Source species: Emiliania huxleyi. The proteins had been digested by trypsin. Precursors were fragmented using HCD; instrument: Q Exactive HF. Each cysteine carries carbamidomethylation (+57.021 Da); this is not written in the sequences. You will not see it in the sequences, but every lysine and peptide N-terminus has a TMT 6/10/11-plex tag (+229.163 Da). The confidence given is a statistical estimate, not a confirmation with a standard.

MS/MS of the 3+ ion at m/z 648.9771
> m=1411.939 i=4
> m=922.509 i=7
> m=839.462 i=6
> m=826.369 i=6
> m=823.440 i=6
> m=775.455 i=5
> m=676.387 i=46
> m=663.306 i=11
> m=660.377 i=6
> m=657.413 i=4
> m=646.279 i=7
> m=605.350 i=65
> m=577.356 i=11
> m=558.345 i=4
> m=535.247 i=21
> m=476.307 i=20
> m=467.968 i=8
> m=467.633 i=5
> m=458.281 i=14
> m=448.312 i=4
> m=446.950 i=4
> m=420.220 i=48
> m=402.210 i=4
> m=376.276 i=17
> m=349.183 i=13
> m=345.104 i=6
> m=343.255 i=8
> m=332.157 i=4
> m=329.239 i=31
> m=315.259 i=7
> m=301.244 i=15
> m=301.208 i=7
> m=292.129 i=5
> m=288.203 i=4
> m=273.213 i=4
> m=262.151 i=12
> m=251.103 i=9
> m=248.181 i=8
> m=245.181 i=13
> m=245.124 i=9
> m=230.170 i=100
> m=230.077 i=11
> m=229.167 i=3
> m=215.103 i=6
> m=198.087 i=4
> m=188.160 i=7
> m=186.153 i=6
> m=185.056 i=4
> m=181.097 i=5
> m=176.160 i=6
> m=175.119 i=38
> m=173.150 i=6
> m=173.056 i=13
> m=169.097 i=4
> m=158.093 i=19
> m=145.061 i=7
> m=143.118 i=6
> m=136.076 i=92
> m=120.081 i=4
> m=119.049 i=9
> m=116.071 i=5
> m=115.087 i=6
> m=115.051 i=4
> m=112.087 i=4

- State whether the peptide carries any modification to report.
  None.

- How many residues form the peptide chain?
  Its length is 16 residues.

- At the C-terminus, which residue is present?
  R, that is, arginine.

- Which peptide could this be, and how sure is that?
  VFEAVDGGDYQDASSR
Match probability: 99%
Other possibilities: none

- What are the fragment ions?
  y1 at 175.119 | y2 at 262.151 | y3 at 349.183 | y4 at 420.220 | y5 at 535.247 | y6 at 663.306 | y6++ at 332.157 | y7 at 826.369 | b1 at 329.239 | b2 at 476.307 | b3 at 605.350 | b4 at 676.387 | b5 at 775.455 | y1-NH3 at 158.093 | y2-NH3 at 245.124 | y4-H2O at 402.210 | y6-NH3 at 646.279 | a1 at 301.244 | a2 at 448.312 | a3 at 577.356 | internal-GG at 115.051 | internal-DG-CO at 145.061 | internal-DG at 173.056 | internal-VD at 215.103 | internal-DGG at 230.077 | internal-YQ at 292.129 | internal-DGGD at 345.104 | immonium R-NH3 at 112.087 | immonium F at 120.081 | immonium Y at 136.076 | cleaved tag at 230.170
Probably mixed in: IDTTYVLSR (2+), giving b2 at 458.281 | b4 at 660.377 | b5 at 823.440 | y7 at 839.462 | b6 at 922.509